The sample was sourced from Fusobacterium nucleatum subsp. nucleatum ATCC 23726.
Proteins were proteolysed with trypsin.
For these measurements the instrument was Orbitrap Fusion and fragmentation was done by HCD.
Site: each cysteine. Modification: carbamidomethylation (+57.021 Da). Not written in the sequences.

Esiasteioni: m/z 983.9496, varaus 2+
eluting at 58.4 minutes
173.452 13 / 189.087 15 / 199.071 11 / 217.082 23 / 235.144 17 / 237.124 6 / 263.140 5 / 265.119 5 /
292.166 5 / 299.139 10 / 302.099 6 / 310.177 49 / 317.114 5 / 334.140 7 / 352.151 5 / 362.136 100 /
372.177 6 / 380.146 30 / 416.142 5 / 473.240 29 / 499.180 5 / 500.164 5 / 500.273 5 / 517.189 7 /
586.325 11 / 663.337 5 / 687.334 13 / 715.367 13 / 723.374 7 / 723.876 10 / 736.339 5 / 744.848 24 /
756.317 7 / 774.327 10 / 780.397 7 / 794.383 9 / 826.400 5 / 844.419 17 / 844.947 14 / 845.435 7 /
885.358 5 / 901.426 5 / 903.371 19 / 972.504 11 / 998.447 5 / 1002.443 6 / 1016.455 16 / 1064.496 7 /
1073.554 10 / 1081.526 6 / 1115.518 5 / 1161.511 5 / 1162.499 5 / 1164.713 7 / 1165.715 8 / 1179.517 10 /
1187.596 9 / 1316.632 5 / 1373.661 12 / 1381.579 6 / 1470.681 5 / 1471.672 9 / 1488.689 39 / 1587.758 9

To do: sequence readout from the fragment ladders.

The 2+ precursor at m/z 983.9496 corresponds to a neutral mass of 1965.885 Da.

y-ion series, C-terminus onward, starting at 19.018 (water plus a proton):
y2 310.177: +291.159 = possibly K + Y
y3 473.240: +163.063 = Y
y4 586.325: +113.085 = L/I
y5 715.367: +129.042 = E
y7 972.504: +257.137 = possibly E + K, or R + T
y8 1073.554: +101.050 = T
y9 1187.596: +114.042 = N
y10 1316.632: +129.036 = E
y11 1373.661: +57.029 = G
y12 1488.689: +115.028 = maybe D
y13 1587.758: +99.069 = V
The last y ion falls 379.13 short of MH+, which corresponds to an open gap

b series | from N-terminus | start H+ (1.007):
b2 217.082: +216.075 = possibly D + T, or E + S
b3 380.146: +163.064 = Y
b 1381.579: +1001.433 = an open gap

What the steps support is <gap 216.075>YV<gap 115.028>GENT<gap 257.137>ELY<gap 291.159>; they leave the rest open. Read L as L or I.

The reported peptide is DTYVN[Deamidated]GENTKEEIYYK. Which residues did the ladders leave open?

The gap of 216.075 is DT, calculated 216.075.
The gap of 115.028 is N[Deamidated], calculated 115.027.
The gap of 257.137 is KE, calculated 257.138.
The gap of 291.159 is YK, calculated 291.158.
Its calculated mass is 1965.884 Da, and the precursor gives 1965.885.

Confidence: 0.99
Ions assigned: y2 = 310.177 | y3 = 473.240 | y4 = 586.325 | y5 = 715.367 | y7 = 972.504 | y8 = 1073.554 | y9 = 1187.596 | y10 = 1316.632 | y11 = 1373.661 | y11++ = 687.334 | y12 = 1488.689 | y12++ = 744.848 | y13 = 1587.758 | y13++ = 794.383 | b2 = 217.082 | b3 = 380.146 | b12 = 1381.579 | y2-H2O = 292.166 | y6-H2O = 826.400 | y12-H2O = 1470.681 | y12-NH3 = 1471.672 | y12-NH3++ = 736.339 | b2-H2O = 199.071 | b3-H2O = 362.136 | a2 = 189.087 | a3 = 352.151 | internal-YV-CO = 235.144 | internal-TY-CO = 237.124 | internal-YV = 263.140 | internal-TY = 265.119 | internal-N[Deamidated]GE = 302.099 | internal-EEI = 372.177 | internal-N[Deamidated]GEN = 416.142 | internal-KEEI = 500.273